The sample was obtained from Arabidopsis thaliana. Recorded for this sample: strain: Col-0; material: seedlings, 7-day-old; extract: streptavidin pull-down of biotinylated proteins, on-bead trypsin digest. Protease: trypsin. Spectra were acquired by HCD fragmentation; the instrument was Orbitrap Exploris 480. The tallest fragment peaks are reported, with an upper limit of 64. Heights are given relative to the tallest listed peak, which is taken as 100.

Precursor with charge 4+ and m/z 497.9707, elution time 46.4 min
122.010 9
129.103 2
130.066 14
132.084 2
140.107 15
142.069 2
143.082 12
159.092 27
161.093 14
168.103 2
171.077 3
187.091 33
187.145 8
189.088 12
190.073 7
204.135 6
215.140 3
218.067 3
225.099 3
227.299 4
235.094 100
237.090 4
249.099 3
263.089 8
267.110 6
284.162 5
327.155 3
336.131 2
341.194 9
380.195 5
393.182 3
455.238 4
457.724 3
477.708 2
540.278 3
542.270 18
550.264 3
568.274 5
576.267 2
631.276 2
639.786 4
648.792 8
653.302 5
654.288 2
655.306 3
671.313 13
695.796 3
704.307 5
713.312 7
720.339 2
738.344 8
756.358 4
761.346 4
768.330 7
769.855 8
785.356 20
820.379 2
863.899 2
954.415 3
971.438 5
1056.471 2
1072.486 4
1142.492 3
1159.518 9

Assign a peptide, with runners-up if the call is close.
{"C[+45.9877]ISTIEHSTWNESNHGK": "near certain, 99%"}

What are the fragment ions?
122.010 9 a1
129.103 2 y1-H2O
130.066 14 none
132.084 2 none
140.107 15 none
142.069 2 none
143.082 12 none
159.092 27 imm W
161.093 14 int. ST-CO
168.103 2 none
171.077 3 int. ST-H2O
187.091 33 none
187.145 8 int. TI-CO
189.088 12 int. ST
190.073 7 none
204.135 6 y2
215.140 3 int. TI
218.067 3 none
225.099 3 int. HS
227.299 4 none
235.094 100 a2
237.090 4 none
249.099 3 int. EH-H2O
263.089 8 b2
267.110 6 int. EH
284.162 5 none
327.155 3 y6-H2O++
336.131 2 none
341.194 9 y3
380.195 5 int. IEH
393.182 3 y7++
455.238 4 y4
457.724 3 none
477.708 2 y8-NH3++
540.278 3 none
542.270 18 y5
550.264 3 none
568.274 5 none
576.267 2 y15+++
631.276 2 none
639.786 4 y11-H2O++
648.792 8 y11++
653.302 5 y6-H2O
654.288 2 y6-NH3
655.306 3 none
671.313 13 y6
695.796 3 none
704.307 5 y12-H2O++
713.312 7 y12++
720.339 2 none
738.344 8 none
756.358 4 none
761.346 4 y13-NH3++
768.330 7 y7-NH3
769.855 8 y13++
785.356 20 y7
820.379 2 y14++
863.899 2 y15++
954.415 3 y8-NH3
971.438 5 y8
1056.471 2 none
1072.486 4 y9
1142.492 3 y10-NH3
1159.518 9 y10

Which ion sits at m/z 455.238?
The m/z 455.238 peak is y4, meaning the last 4 residues (NHGK), charge 1+.

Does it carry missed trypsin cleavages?
There are none.